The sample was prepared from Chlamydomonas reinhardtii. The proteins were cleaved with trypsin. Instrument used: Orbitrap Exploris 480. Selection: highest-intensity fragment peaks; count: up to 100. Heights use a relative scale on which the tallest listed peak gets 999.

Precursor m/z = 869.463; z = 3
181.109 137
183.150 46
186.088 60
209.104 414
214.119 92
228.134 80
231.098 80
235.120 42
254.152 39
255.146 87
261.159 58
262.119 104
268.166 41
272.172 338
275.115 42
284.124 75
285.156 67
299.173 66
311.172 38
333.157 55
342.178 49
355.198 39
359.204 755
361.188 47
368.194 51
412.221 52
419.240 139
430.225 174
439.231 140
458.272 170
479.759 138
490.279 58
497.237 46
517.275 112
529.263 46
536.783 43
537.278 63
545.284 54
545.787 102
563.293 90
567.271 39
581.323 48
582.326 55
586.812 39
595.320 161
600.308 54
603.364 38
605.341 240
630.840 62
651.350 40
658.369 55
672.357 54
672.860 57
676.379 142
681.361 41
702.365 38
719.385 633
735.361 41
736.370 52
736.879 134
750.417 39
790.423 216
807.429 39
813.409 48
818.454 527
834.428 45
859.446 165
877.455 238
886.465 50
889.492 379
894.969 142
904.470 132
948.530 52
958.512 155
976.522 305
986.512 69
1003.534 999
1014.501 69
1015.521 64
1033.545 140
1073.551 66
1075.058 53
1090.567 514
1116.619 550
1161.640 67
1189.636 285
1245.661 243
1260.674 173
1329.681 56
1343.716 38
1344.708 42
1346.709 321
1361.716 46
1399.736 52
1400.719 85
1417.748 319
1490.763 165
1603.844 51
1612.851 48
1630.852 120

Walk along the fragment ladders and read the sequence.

The precursor's neutral mass is 2605.367 Da, given m/z 869.463 and charge 3+.

y ions, from the C-terminus, starting at water plus a proton (19.018):
y2 272.172: +253.154 = a gap, perhaps P + R
y3 359.204: +87.032 = S
y4 458.272: +99.068 = V
y5 605.341: +147.069 = F
y6 719.385: +114.044 = N
y7 818.454: +99.069 = V
y8 889.492: +71.038 = A
y9 1003.534: +114.042 = N
y10 1116.619: +113.085 = L/I
y11 1245.661: +129.042 = E
y12 1346.709: +101.048 = T
y13 1417.748: +71.039 = A
y(n) 1630.852: +213.104 = a gap, perhaps G + R, or N + V
From: last y ion; to: whole peptide (MH+); difference: 975.52 = a gap, not read here

b ions in order from the N-terminus, measured from a proton (1.007):
b2 209.104: +208.097 = a gap, perhaps A + H
b4 419.240: +210.136 = a gap, perhaps L/I + P
b6 563.293: +144.053 = a gap, perhaps G + S
b7 676.379: +113.086 = L/I
b8 790.423: +114.044 = N
b9 877.455: +87.032 = S
b10 976.522: +99.067 = V
b11 1033.545: +57.023 = G
b12 1090.567: +57.022 = G
b13 1189.636: +99.069 = V
b14 1260.674: +71.038 = A
b15 1361.716: +101.042 = T
b16 1490.763: +129.047 = E
b17 1603.844: +113.081 = L/I

Result: <gap 208.097><gap 210.136><gap 144.053>LNSVGGVATELNAVNFVS<gap 253.154>, incomplete where a mass is shown. L = Leu or Ile.

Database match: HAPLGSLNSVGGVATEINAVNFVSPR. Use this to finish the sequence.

208.097 Da is HA, whose residues add up to 208.096.
210.136 Da is PL, whose residues add up to 210.137.
144.053 Da is GS, whose residues add up to 144.053.
253.154 Da is PR, whose residues add up to 253.154.
The whole peptide comes to 2605.361 Da, against 2605.367 measured.

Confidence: high
Ion assignments: [(272.172, "y2"), (359.204, "y3"), (458.272, "y4"), (605.341, "y5"), (719.385, "y6"), (818.454, "y7"), (889.492, "y8"), (1003.534, "y9"), (1116.619, "y10"), (1245.661, "y11"), (1346.709, "y12"), (1417.748, "y13"), (1630.852, "y16"), (209.104, "b2"), (419.240, "b4"), (563.293, "b6"), (676.379, "b7"), (790.423, "b8"), (877.455, "b9"), (439.231, "b9²⁺"), (976.522, "b10"), (1033.545, "b11"), (517.275, "b11²⁺"), (1090.567, "b12"), (545.787, "b12²⁺"), (1189.636, "b13"), (595.320, "b13²⁺"), (1260.674, "b14"), (630.840, "b14²⁺"), (1361.716, "b15"), (681.361, "b15²⁺"), (1490.763, "b16"), (1603.844, "b17"), (859.446, "b18²⁺"), (894.969, "b19²⁺"), (1075.058, "b22²⁺"), (255.146, "y2-NH3"), (342.178, "y3-NH3"), (702.365, "y6-NH3"), (986.512, "y9-NH3"), (1329.681, "y12-NH3"), (1399.736, "y13-H2O"), (1400.719, "y13-NH3"), (1612.851, "y16-H2O"), (545.284, "b6-H2O"), (658.369, "b7-H2O"), (430.225, "b9-H2O²⁺"), (958.512, "b10-H2O"), (479.759, "b10-H2O²⁺"), (536.783, "b12-H2O²⁺"), (537.278, "b12-NH3²⁺"), (586.812, "b13-NH3²⁺"), (1343.716, "b15-H2O"), (672.357, "b15-H2O²⁺"), (736.879, "b16-H2O²⁺"), (181.109, "a2"), (948.530, "a10"), (1161.640, "a13"), (186.088, "internal NA"), (214.119, "internal VN"), (228.134, "internal LN"), (231.098, "internal TE"), (262.119, "internal NF"), (268.166, "internal PLG"), (285.156, "internal NAV"), (299.173, "internal INA"), (355.198, "internal PLGS"), (361.188, "internal VNF"), (582.326, "internal PLGSLN"), (672.860, "b15-H2O²⁺ iso1"), (1344.708, "b15-H2O iso1")]